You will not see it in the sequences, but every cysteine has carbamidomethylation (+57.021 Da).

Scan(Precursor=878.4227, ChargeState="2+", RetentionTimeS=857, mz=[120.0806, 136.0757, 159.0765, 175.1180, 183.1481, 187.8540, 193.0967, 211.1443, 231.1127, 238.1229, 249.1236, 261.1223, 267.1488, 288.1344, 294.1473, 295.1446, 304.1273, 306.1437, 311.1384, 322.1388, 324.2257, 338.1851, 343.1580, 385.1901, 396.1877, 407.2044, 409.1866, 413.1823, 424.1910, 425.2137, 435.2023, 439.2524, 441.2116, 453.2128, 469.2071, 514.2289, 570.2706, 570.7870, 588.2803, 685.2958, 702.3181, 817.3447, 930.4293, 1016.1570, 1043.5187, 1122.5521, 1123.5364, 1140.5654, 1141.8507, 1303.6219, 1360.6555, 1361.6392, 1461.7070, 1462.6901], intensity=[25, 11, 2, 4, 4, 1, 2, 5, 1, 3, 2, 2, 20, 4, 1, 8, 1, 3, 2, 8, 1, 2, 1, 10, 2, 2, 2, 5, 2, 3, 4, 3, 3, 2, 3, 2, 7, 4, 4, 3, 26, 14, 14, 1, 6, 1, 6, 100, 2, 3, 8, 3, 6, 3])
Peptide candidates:
1. FFTGYPLIDNYSYR - 0.99
Mods: none | Formula: C85H114N18O23 | Theoretical neutral mass: 1754.8304 Da | Share of listed intensity explained: 89% | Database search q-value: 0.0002
Peak annotations: 120.0806 is immonium F; 136.0757 is immonium Y; 159.0765 is internal-TG; 175.1180 is y1; 183.1481 is internal-PL-CO; 211.1443 is internal-PL; 231.1127 is internal-FT-H2O; 249.1236 is internal-FT; 261.1223 is internal-YP; 267.1488 is a2; 288.1344 is internal-FTG-H2O; 295.1446 is b2; 304.1273 is internal-TGY-H2O; 306.1437 is internal-FTG; 322.1388 is internal-TGY; 324.2257 is internal-PLI; 338.1851 is y2; 343.1580 is internal-IDN; 396.1877 is b3; 407.2044 is y3-H2O; 425.2137 is y3; 435.2023 is b4-H2O; 439.2524 is internal-PLID; 453.2128 is b4; 469.2071 is internal-FTGY; 570.2706 is y4-H2O; 570.7870 is y9 2+; 588.2803 is y4; 685.2958 is y5-NH3; 702.3181 is y5; 817.3447 is y6; 930.4293 is y7; 1043.5187 is y8; 1122.5521 is y9-H2O; 1123.5364 is y9-NH3; 1140.5654 is y9; 1303.6219 is y10; 1360.6555 is y11; 1461.7070 is y12

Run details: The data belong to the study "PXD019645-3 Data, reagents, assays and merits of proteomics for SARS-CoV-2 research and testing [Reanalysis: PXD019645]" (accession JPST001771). Sample conditions: material: cells. Protease used: trypsin. MS/MS acquired on Orbitrap Fusion Lumos.